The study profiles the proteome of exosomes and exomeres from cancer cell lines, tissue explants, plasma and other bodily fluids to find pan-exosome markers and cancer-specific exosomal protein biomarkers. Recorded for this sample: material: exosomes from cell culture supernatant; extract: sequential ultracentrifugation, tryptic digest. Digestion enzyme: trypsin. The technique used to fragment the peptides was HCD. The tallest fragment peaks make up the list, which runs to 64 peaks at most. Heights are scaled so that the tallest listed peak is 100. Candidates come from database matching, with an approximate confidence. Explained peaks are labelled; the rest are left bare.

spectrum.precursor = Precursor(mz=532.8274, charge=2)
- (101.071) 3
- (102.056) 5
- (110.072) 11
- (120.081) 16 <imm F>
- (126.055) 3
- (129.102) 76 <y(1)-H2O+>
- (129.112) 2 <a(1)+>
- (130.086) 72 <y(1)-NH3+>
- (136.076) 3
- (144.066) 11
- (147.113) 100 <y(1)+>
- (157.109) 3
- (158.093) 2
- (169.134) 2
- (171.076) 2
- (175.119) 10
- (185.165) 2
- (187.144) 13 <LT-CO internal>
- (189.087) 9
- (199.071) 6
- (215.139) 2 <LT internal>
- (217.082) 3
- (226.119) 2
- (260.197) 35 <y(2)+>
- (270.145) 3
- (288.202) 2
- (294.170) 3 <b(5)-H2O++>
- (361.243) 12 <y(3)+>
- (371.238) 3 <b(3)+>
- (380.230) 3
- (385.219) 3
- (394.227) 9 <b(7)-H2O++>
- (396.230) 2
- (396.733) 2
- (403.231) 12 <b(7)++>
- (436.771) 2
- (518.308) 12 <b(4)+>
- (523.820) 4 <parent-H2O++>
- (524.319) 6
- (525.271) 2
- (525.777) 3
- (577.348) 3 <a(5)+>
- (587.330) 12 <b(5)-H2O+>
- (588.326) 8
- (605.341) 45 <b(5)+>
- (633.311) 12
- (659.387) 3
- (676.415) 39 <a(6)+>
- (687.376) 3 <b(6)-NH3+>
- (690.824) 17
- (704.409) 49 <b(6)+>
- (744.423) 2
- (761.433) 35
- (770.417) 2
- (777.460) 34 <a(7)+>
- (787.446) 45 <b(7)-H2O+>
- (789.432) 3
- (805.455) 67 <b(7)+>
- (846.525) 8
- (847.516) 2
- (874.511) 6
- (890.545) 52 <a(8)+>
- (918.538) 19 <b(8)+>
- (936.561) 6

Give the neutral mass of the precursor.
The m/z less the proton mass (1.00728), all multiplied by 2, is 1063.640 Da.

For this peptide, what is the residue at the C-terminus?
Lysine, symbol K.

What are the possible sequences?
RLTFSVTLK, 0.99

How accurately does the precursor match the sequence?
Compared with the calculated m/z (532.8268), the error amounts to +1.2 ppm.